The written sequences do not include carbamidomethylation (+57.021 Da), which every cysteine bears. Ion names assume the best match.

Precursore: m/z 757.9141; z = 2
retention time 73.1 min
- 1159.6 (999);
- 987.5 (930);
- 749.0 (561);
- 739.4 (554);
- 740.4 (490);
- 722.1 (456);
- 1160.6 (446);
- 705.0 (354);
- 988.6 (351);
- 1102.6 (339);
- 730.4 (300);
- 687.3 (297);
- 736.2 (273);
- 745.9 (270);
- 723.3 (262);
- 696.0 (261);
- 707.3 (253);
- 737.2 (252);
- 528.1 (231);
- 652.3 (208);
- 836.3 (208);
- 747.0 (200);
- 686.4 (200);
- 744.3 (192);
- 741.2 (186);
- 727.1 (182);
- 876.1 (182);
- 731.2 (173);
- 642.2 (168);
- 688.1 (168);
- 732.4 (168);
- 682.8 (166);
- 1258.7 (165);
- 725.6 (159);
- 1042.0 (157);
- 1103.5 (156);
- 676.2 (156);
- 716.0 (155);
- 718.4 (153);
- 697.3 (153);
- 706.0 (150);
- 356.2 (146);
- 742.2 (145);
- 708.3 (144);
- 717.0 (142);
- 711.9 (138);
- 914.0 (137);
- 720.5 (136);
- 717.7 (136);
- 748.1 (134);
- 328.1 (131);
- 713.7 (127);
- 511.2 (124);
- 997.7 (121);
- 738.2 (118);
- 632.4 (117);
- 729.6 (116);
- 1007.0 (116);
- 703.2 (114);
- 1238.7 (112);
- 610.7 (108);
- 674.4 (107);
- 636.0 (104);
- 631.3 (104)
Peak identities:
  987.5 y(9)
  1102.6 y(10)
  1159.6 y(11)
  1258.7 y(12)
  356.2 b(4)
  528.1 b(6)
  686.4 y(6)-H2O
  511.2 b(6)-NH3
  1238.7 b(13)-NH3
  328.1 a(4)
  749.0 p-H2O^2
  988.6 y(9) M+1
  1103.5 y(10) M+1
  1160.6 y(11) M+1
Candidate peptides:
  AANVGDPDALFLALK	firm
Modified residues: none | Elemental formula: C69H111N17O21 | Error: -0.3 ppm | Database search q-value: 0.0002 | Measured neutral mass: 1513.814 Da | Order not fixed by the main ion series: A1-N3, P7-K15

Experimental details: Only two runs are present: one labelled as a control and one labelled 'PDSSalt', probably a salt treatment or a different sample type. Peptides were produced with trypsin as the protease. Fragmentation by CID. Low-resolution MS/MS; allow 0.5 m/z on fragment masses.